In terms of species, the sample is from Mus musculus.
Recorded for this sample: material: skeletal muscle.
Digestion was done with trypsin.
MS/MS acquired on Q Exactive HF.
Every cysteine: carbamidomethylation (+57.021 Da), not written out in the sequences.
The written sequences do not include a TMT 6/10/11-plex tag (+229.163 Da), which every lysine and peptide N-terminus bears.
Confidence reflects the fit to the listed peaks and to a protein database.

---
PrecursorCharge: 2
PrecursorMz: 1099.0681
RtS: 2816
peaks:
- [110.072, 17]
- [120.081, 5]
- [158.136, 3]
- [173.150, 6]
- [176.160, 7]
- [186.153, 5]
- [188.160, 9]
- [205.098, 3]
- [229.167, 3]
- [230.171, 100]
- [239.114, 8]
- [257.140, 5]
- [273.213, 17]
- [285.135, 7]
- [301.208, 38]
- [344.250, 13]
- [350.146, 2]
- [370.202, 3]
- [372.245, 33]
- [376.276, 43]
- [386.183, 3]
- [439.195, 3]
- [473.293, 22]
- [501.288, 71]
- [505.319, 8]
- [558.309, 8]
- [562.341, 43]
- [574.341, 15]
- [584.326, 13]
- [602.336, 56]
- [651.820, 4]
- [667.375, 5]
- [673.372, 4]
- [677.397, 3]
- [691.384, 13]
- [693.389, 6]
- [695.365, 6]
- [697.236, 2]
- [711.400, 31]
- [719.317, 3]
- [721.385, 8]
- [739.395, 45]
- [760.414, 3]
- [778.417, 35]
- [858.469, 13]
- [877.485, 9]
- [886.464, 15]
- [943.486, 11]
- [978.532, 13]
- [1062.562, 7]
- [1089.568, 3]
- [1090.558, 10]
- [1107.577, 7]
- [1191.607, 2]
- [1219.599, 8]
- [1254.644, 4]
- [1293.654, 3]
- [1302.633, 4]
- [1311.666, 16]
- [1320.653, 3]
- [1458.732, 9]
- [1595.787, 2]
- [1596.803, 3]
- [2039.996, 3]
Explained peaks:
376.276 → y1
505.319 → y2
562.341 → y3
691.384 → y4
778.417 → y5
877.485 → y6
978.532 → y7
1107.577 → y8
1254.644 → y9
1311.666 → y10
1458.732 → y11
1595.787 → y12
301.208 → b1
372.245 → b2
501.288 → b3
602.336 → b4
739.395 → b5
886.464 → b6
943.486 → b7
1090.558 → b8
1219.599 → b9
1320.653 → b10
673.372 → y4-H2O
1089.568 → y8-H2O
1293.654 → y10-H2O
584.326 → b4-H2O
721.385 → b5-H2O
1302.633 → b10-H2O
651.820 → b10-H2O²⁺
273.213 → a1
344.250 → a2
473.293 → a3
574.341 → a4
711.400 → a5
858.469 → a6
1062.562 → a8
1191.607 → a9
205.098 → FG internal
239.114 → TH internal
257.140 → HF-CO internal
285.135 → HF internal
386.183 → THF internal
439.195 → AETH internal
110.072 → H immonium
120.081 → F immonium
230.171 → tag ion
1596.803 → y12 M+1
Sequences that fit:
#1 AAETHFGFETVSEGEK, probability 0.99
PTMs: only the fixed ones
Chemical formula: C92[13C]8H151N21[15N]2O32
Calculated mass: 2196.1105 Da
Intensity explained: 91%
Backbone bonds with an ion: 15 of 15
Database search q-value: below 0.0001
Measured neutral mass: 2196.122 Da